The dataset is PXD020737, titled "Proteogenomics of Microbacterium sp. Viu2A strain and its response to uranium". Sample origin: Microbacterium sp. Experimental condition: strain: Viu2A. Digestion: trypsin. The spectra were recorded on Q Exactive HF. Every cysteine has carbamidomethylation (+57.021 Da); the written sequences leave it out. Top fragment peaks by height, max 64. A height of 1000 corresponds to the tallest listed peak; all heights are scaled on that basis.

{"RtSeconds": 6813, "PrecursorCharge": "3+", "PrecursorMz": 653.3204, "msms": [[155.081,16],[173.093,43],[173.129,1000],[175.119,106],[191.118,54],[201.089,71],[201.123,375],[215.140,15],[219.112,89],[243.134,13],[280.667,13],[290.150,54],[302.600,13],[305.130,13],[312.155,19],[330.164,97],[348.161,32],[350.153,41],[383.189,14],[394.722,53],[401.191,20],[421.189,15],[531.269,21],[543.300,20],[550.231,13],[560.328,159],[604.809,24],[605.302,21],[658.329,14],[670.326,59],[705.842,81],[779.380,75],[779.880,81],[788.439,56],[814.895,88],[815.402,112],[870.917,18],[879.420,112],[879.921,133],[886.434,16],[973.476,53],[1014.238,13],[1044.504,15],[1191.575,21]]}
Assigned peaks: 173.093 internal-EA-28, 173.129 a2, 175.119 y1, 191.118 internal-AF-28, 201.089 internal-EA, 201.123 b2, 215.140 internal-LE-28, 219.112 internal-AF, 243.134 internal-LE, 280.667 y5^2+, 290.150 internal-AFA, 312.155 b3-18, 330.164 b3, 350.153 internal-FAM, 383.189 b4-18, 394.722 y7^2+, 421.189 internal-AFAM, 531.269 y10^2+, 543.300 y5-17, 560.328 y5, 604.809 y11^2+, 658.329 y6-17, 670.326 y12^2+, 705.842 y13^2+, 779.380 y14^2+, 779.880 y14^2+ 13C, 788.439 y7, 814.895 y15^2+, 815.402 y15^2+ 13C, 870.917 y16-17^2+, 879.420 y16^2+, 879.921 y16^2+ 13C, 886.434 y8-17, 973.476 y9-17, 1044.504 y10-17, 1191.575 y11-17
Interpretation: SLEAFAMFASDLDAASRR 99%
Theoretical neutral mass: 1956.9364 Da | Explained intensity: 96% | Cleavages seen: 10 of 17 | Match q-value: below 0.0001